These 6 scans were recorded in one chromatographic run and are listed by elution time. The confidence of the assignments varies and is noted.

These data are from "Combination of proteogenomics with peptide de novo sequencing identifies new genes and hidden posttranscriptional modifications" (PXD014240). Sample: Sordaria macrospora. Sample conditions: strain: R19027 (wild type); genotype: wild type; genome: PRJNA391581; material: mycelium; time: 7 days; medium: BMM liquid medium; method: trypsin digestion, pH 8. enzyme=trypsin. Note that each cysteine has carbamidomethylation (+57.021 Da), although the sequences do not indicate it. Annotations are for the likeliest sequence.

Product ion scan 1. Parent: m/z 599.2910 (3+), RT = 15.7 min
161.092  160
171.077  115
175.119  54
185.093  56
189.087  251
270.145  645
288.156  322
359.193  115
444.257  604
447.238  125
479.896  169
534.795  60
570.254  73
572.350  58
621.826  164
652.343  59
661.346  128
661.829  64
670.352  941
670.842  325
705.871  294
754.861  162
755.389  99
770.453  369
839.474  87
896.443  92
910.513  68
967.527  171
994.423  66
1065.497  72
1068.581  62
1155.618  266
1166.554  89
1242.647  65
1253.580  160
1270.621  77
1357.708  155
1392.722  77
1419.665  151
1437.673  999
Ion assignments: 175.119 y1, 444.257 y4, 572.350 y5, 770.453 y7, 1065.497 y10, 1166.554 y11, 1253.580 y12, 1437.673 y14, 754.861 y15^2, 189.087 b2, 288.156 b3, 359.193 b4, 839.474 y8-H3PO4, 910.513 y9-H3PO4, 967.527 y10-H3PO4, 1068.581 y11-H3PO4, 534.795 y11-H3PO4^2, 1155.618 y12-H3PO4, 1242.647 y13-H3PO4, 621.826 y13-H3PO4^2, 1419.665 y14-H2O, 670.352 y14-H3PO4^2, 705.871 y15-H3PO4^2, 171.077 b2-H2O, 270.145 b3-H2O, 161.092 a2, 185.093 int PS
Putative peptide: TSVAPSSTGAS(ph)PTKPATR
Certainty: 99%

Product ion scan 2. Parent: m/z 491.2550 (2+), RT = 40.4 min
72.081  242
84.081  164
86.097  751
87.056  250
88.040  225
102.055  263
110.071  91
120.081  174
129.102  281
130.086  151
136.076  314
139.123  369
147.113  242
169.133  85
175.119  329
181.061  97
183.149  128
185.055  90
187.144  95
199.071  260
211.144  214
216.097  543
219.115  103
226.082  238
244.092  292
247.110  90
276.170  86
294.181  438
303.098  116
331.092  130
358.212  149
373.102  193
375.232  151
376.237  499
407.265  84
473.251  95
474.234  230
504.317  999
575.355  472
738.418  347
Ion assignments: 147.113 y1, 294.181 y2, 407.265 y3, 504.317 y4, 575.355 y5, 738.418 y6, 244.092 b2, 129.102 y1-H2O, 130.086 y1-NH3, 276.170 y2-H2O, 226.082 b2-H2O, 87.056 a1, 216.097 a2, 183.149 int PL-CO, 211.144 int PL, 358.212 int PLF, 84.081 Imm-K-NH3, 86.097 Imm-L/I, 102.055 Imm-E, 120.081 Imm-F, 136.076 Imm-Y
Putative peptide: NEYAPLFK
Certainty: 99%

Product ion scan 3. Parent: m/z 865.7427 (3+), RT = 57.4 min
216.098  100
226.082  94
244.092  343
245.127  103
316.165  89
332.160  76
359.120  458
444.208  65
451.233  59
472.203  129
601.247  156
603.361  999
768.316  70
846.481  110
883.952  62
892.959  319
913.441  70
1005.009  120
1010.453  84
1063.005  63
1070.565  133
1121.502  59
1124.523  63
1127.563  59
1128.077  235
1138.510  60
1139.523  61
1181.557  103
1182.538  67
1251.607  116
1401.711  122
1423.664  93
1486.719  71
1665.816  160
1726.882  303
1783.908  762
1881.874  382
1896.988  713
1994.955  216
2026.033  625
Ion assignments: 603.361 y5, 846.481 y7, 1881.874 y17, 1994.955 y18, 244.092 b2, 359.120 b3, 472.203 b4, 601.247 b5, 1401.711 y13-H3PO4, 1726.882 y16-H3PO4, 1783.908 y17-H3PO4, 1896.988 y18-H3PO4, 2026.033 y19-H3PO4, 1127.563 y21-H3PO4^2, 226.082 b2-H2O, 216.098 a2, 444.208 a4, 245.127 int PF
Putative peptide: NEDIELGPVEGRGS(ph)TDKDPFLAR
Certainty: 55%
Other possibilities: NEDIELGPVEGRGST(ph)DKDPFLAR, 30%
Positional isomers that this scan does not fully resolve.

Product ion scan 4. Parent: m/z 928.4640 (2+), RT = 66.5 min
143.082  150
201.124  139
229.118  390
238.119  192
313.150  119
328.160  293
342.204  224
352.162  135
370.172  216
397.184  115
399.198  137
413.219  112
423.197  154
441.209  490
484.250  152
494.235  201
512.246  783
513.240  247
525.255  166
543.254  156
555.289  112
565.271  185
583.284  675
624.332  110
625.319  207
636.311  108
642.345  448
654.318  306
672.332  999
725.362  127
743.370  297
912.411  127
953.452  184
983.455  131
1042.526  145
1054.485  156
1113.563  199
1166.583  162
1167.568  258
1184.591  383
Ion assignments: 672.332 y9, 743.370 y10, 229.118 b2, 342.204 b3, 642.345 b6, 1042.526 b12, 1113.563 b13, 1184.591 b14, 143.082 y2-H2O, 654.318 y9-H2O, 725.362 y10-H2O, 624.332 b6-H2O, 625.319 b6-NH3, 953.452 b11-H2O, 1166.583 b14-H2O, 1167.568 b14-NH3, 201.124 a2, 313.150 int PSAG, 370.172 int PSAGG, 441.209 int PSAGGA
Putative peptide: DLLSNVGSGGAAAAPSAGGAAAA
Certainty: 90%

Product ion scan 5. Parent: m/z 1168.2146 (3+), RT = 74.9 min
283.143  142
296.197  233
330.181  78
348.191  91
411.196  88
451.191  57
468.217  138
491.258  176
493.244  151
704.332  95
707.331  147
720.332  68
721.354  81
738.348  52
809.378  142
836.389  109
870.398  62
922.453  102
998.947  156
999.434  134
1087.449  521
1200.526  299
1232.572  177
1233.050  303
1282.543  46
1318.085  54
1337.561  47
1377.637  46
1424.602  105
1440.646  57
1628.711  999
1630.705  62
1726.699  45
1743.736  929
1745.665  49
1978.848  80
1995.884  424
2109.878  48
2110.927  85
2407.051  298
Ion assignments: 491.258 y5, 707.331 y7, 870.398 y8, 1087.449 y10, 1200.526 y11, 1424.602 y13, 1628.711 y15, 1743.736 y16, 998.947 y19^2, 2110.927 y20, 2407.051 y23, 1726.699 y16-NH3, 1978.848 y19-H2O, 296.197 b3-H2O, 922.453 b9-H2O, 283.143 int GPQ, 330.181 int SIF-H2O, 348.191 int SIF, 411.196 int PQAN
Putative peptide: LSIFYSSAAVGPQANPGVN(deam)GFSHLGCYSEGTTGR
Certainty: 90%

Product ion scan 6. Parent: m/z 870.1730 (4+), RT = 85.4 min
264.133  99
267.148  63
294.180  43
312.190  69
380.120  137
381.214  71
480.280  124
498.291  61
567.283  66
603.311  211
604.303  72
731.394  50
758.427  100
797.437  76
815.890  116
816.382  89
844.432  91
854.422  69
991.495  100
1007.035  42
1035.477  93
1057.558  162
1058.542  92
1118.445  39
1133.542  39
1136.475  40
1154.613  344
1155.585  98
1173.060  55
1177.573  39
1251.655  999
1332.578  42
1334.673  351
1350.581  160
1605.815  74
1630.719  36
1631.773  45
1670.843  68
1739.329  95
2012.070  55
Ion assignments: 603.311 y7, 731.394 y8, 1133.542 y12, 567.283 y12^2, 1670.843 y17, 1173.060 b20^2, 991.495 b26^3, 1739.329 parent^2
Putative peptide: GFEWDKEESWTSLIVHLATN(deam)PGTM(ox)KPAGGSSK
Certainty: 25%
Other possibilities: GFEWDKEESWTSLIVHLATN(deam)P(ox)GTMKPAGGSSK, 10%
Positional isomers that this scan does not fully resolve.